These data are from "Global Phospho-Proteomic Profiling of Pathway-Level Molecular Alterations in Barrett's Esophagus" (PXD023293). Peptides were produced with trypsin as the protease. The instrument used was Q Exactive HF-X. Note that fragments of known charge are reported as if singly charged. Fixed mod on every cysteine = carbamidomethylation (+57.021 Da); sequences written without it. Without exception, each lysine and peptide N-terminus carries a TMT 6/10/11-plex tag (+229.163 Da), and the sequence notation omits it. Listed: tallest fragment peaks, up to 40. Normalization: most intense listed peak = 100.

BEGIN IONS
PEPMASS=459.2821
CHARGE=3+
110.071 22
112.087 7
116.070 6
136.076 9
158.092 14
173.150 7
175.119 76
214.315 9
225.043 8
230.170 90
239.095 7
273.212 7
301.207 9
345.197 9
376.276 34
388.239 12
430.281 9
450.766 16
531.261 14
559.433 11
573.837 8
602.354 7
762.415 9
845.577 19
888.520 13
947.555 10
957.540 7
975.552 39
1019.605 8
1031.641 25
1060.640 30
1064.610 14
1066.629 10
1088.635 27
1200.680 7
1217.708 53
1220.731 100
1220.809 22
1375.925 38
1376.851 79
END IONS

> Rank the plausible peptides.
DADKSIIR
Match confidence: confident

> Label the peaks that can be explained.
m/z 112.087: immonium R-NH3
m/z 158.092: y1-NH3
m/z 175.119: y1
m/z 230.170: tag ion
m/z 345.197: b1
m/z 388.239: a2
m/z 531.261: b3
m/z 845.577: y5
m/z 888.520: b4
m/z 947.555: a5
m/z 957.540: b5-H2O
m/z 975.552: b5
m/z 1031.641: y7
m/z 1060.640: a6
m/z 1088.635: b6